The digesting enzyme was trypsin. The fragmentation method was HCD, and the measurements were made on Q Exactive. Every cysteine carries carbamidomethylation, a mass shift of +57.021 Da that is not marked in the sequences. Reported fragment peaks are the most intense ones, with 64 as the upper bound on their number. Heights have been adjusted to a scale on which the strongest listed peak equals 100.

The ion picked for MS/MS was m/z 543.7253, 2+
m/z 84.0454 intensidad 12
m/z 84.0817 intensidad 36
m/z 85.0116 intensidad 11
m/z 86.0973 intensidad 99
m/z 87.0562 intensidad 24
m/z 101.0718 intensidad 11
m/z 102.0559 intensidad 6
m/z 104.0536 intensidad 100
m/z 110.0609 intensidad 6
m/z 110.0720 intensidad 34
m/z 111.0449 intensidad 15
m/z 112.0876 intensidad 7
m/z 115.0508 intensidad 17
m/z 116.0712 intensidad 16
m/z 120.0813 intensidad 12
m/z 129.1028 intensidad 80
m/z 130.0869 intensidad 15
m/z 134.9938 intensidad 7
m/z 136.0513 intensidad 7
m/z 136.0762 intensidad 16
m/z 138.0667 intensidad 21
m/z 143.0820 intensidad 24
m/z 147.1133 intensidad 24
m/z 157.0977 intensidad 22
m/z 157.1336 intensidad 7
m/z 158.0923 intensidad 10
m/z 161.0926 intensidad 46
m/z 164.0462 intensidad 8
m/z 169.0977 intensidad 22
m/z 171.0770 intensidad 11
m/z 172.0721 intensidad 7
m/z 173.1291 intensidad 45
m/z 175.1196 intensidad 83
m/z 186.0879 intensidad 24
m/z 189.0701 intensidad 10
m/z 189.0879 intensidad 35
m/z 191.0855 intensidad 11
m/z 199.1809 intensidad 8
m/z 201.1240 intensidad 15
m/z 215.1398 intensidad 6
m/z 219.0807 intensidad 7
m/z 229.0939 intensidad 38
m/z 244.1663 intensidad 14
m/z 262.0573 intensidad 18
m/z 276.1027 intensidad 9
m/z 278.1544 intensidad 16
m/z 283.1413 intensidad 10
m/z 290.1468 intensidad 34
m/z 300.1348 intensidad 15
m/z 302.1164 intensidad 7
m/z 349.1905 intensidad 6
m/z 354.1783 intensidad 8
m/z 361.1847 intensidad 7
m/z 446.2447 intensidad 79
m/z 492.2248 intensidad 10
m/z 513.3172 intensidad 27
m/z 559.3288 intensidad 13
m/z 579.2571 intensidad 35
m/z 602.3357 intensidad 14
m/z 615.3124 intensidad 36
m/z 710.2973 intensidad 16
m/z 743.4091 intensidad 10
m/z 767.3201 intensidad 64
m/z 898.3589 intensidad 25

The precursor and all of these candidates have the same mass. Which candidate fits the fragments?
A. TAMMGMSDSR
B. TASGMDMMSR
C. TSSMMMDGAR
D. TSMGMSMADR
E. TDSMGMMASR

Option D: TSMGMSMADR. b and y ions with a match: 1 for A, 1 for B, 3 for C, 9 for D and 1 for E.

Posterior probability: 0.99
Peak labels: 104.0536 (imm M), 112.0876 (imm R-NH3), 158.0923 (y1-NH3), 161.0926 (a2), 171.0770 (b2-H2O), 175.1196 (y1), 189.0879 (b2), 276.1027 (int. SMG), 290.1468 (y2), 302.1164 (b3-H2O), 361.1847 (y3), 492.2248 (y4), 579.2571 (y5), 710.2973 (y6), 767.3201 (y7), 898.3589 (y8)